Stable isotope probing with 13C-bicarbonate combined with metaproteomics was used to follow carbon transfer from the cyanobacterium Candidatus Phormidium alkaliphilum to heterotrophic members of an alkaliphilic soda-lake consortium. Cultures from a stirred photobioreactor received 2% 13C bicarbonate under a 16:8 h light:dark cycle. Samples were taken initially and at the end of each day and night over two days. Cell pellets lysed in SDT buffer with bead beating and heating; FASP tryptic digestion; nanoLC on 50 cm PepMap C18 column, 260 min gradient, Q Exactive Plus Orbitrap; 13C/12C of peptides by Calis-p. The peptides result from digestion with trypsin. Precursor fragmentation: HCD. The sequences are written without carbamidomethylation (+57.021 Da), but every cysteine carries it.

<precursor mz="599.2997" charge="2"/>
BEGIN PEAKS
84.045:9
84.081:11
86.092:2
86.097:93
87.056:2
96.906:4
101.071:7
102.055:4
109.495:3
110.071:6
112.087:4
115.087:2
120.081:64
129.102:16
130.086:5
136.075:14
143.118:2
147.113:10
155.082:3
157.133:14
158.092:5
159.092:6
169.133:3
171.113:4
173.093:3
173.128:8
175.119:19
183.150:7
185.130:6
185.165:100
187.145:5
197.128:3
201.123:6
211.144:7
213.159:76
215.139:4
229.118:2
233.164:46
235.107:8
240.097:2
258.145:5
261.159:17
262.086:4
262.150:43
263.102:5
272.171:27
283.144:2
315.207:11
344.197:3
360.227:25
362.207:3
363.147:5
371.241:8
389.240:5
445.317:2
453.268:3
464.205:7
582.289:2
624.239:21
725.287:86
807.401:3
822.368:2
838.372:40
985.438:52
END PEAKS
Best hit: VLFITCSDSR (secure)
Mods: only the fixed ones
Formula: C51H84N14O17S
Matched intensity: 74%
Bonds covered: 7 of 9
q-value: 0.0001
Order not shown by the fragments: V1-L2, S7-D8
Fragment ions:
- 175.119: y1
- 262.150: y2
- 464.205: y4
- 624.239: y5
- 725.287: y6
- 363.147: y6(2+)
- 838.372: y7
- 985.438: y8
- 213.159: b2
- 360.227: b3
- 158.092: y1-17
- 185.165: a2
- 187.145: IT-28 internal
- 197.128: IT-18 internal
- 215.139: IT internal
- 233.164: LF-28 internal
- 261.159: LF internal
- 262.086: TC internal
- 344.197: FIT-18 internal
- 362.207: FIT internal
- 86.097: imm L/I
- 112.087: imm R-17
- 120.081: imm F